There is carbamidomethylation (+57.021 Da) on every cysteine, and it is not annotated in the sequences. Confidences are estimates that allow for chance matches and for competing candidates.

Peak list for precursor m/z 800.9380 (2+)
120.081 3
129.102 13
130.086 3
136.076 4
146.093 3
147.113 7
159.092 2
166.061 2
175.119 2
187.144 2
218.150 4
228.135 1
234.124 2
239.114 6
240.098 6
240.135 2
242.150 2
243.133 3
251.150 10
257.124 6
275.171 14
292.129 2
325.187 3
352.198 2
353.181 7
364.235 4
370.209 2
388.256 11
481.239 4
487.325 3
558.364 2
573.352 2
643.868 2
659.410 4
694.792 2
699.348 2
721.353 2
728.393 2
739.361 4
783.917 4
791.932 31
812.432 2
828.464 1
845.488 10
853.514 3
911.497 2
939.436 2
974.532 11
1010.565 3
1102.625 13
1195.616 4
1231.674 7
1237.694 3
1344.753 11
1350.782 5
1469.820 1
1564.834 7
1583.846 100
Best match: QQLEKEWTAVLGAK
Certainty: 99%
Chemical formula: C72H117N19O22 | Theoretical neutral mass: 1599.8621 Da | Explained intensity: 52% | Order not shown by the fragments: none
Assigned peaks: 129.102 -> y1-18, 130.086 -> y1-17, 147.113 -> y1, 159.092 -> Imm-W, 218.150 -> y2, 239.114 -> b2-18, 240.098 -> b2-17, 242.150 -> int QL, 243.133 -> int LE, 257.124 -> b2, 275.171 -> y3, 352.198 -> b3-18, 353.181 -> b3-17, 370.209 -> b3, 388.256 -> y4, 481.239 -> b4-18, 487.325 -> y5, 558.364 -> y6, 659.410 -> y7, 728.393 -> y13-17^2+, 739.361 -> b6-17, 791.932 -> precursor-18^2+, 828.464 -> y8-17, 845.488 -> y8, 974.532 -> y9, 1102.625 -> y10, 1195.616 -> b10-18, 1231.674 -> y11, 1344.753 -> y12

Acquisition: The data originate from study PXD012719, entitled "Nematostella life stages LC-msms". The specimen is from Nematostella vectensis. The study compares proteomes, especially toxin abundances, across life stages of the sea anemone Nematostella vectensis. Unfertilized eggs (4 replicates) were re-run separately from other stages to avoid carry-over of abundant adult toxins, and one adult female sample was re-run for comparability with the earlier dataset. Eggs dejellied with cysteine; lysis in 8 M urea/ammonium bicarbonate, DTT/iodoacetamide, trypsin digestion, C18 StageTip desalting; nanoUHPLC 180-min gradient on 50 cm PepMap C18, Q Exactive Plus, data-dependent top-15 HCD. Cleavage enzyme: trypsin. Where isotope peaks gave a fragment's charge, it was converted to its singly charged m/z.